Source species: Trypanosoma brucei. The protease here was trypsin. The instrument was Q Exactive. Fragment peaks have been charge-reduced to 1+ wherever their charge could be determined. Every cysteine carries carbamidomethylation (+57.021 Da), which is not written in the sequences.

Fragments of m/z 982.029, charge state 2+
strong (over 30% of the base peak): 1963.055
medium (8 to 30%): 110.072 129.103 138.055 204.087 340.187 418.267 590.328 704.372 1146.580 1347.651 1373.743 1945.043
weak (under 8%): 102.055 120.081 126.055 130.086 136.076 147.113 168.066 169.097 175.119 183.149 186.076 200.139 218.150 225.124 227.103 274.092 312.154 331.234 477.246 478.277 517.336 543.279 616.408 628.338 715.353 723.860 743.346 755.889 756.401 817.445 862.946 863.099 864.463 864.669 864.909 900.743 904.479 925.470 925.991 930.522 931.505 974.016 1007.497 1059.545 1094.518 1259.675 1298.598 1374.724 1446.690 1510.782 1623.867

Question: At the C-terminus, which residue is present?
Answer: It is lysine (K).

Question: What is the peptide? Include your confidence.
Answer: LPELHNLSEANEVVSLAK
Chance of being right: 99%

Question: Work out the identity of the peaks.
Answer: 1963.06 precursor | 1347.65 b12 | 418.27 y4 | 1373.74 y13 | 110.07 H immonium | 129.10 y1-H2O | 1146.58 y11 | 704.37 b6 | 590.33 b5 | 340.19 b3 | 147.11 y1 | 517.34 y5 | 817.45 b7 | 218.15 y2 | 925.47 y17++ | 755.89 y14++ | 1259.68 y12 | 331.23 y3 | 1623.87 y15 | 715.35 b13-NH3++ | 864.46 b16-H2O++ | 723.86 b13++ | 227.10 int PE | 130.09 y1-NH3 | 102.06 E immonium | 930.52 y9 | 200.14 y2-H2O | 477.25 int PELH | 1510.78 y14 | 904.48 b8 | 183.15 a2 | 616.41 y6 | 478.28 int LHNL

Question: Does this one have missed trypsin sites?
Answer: No, none.

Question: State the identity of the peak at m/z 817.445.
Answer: The peak at m/z 817.445 is assigned to b7, which represents the first 7 residues (LPELHNL), charge 1+.